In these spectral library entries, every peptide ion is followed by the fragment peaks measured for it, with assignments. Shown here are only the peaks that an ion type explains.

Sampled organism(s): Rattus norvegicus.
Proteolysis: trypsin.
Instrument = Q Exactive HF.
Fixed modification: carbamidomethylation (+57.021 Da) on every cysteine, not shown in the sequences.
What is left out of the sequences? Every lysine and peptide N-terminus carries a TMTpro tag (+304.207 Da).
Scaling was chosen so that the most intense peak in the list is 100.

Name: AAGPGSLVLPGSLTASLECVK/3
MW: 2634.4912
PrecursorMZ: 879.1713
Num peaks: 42
155.0815 4 internal GP
224.1029 9 internal PGS-H2O
242.1135 9 internal PGS
305.2144 3 tag ion
355.1978 8 internal PGSL
376.2515 7 b(1)+
447.2886 8 b(2)+
451.3199 38 y(1)+
456.2454 4 internal PGSLT
504.3101 12 b(3)+
527.2823 3 internal PGSLTA
550.3884 16 y(2)+
601.3630 2 b(4)+
658.3845 9 b(5)+
710.4196 32 y(3)+
717.4213 7 a(6)+
727.4056 44 b(6)-H2O+
745.4163 44 b(6)+
821.4520 5 y(4)-H2O+
830.5065 6 a(7)+
839.4615 28 y(4)+
840.4896 25 b(7)-H2O+
858.5002 56 b(7)+
929.5741 5 a(8)+
939.5588 2 b(8)-H2O+
952.5457 15 y(5)+
957.5688 89 b(8)+
1021.5666 2 y(6)-H2O+
1039.5778 26 y(6)+
1042.6584 4 a(9)+
1052.6421 2 b(9)-H2O+
1070.6530 100 b(9)+
1110.6152 14 y(7)+
1193.6526 2 y(8)-H2O+
1211.6628 15 y(8)+
1311.7639 2 b(12)+
1324.7471 3 y(9)+
1411.7784 2 y(10)+
1468.8013 3 y(11)+
1547.8416 8 y(12)-H2O+
1565.8528 33 y(12)+
1678.9397 2 y(13)+
P(correct): 99%

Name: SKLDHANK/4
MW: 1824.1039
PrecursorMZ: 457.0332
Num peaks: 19
110.0711 61 Imm-H
209.1031 2 internal HA
305.2143 12 tag ion
451.3197 17 y(1)+
548.3356 4 y(2)-NH3+
565.3624 25 y(2)+
636.3998 16 y(3)+
773.4585 7 y(4)+
824.5479 11 b(2)+
888.4859 2 y(5)+
909.6359 2 a(3)+
937.6320 8 b(3)+
1052.6591 100 b(4)+
1161.7228 10 a(5)+
1171.7084 3 b(5)-H2O+
1189.7178 21 b(5)+
1232.7585 2 a(6)+
1260.7537 4 b(6)+
1374.7928 3 b(7)+
P(correct): 99%

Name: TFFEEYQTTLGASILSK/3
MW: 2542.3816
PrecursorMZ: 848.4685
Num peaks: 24
120.0808 19 Imm-F
136.0757 40 Imm-Y
292.1293 10 internal YQ
305.2146 12 tag ion
451.3201 43 y(1)+
538.3522 46 y(2)+
553.3306 10 b(2)+
651.4365 46 y(3)+
700.4002 16 b(3)+
764.5203 12 y(4)+
829.4410 31 b(4)+
851.5529 16 y(5)+
930.4893 6 a(5)+
958.4847 100 b(5)+
979.6113 17 y(7)+
1093.5529 5 a(6)+
1121.5483 55 b(6)+
1249.6062 25 b(7)+
1332.6433 18 b(8)-H2O+
1350.6538 13 b(8)+
1433.6904 33 b(9)-H2O+
1451.6997 5 b(9)+
1546.7758 7 b(10)-H2O+
1603.7957 5 b(11)-H2O+
P(correct): 99%

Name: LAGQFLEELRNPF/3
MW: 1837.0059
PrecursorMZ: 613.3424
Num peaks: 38
112.0869 2 Imm-R-NH3
120.0807 98 Imm-F
186.0870 5 internal GQ
215.1389 4 internal LE-CO
233.1647 6 internal FL-CO
243.1338 5 internal LE
259.0923 4 internal EE
261.1596 2 internal FL
263.1387 18 y(2)+
305.2143 5 tag ion
377.1818 3 y(3)+
390.3035 5 a(1)+
418.2983 25 b(1)+
489.3354 28 b(2)+
513.2781 3 internal ELRN
528.2772 5 internal EELR
533.2827 11 y(4)+
546.3569 26 b(3)+
646.3669 26 y(5)+
646.4199 14 a(4)+
674.4154 100 b(4)+
757.3943 4 y(6)-H2O+
758.3851 3 y(6)-NH3+
775.4092 31 y(6)+
793.4888 12 a(5)+
804.4575 5 b(5)-NH3+
821.4835 48 b(5)+
886.4413 8 y(7)-H2O+
887.4280 5 y(7)-NH3+
904.4515 65 y(7)+
934.5676 4 b(6)+
1017.5358 27 y(8)+
1063.6091 2 b(7)+
1164.6025 10 y(9)+
1433.8438 3 a(10)+
1461.8390 14 b(10)+
1547.8864 9 a(11)+
1575.8809 16 b(11)+
P(correct): 99%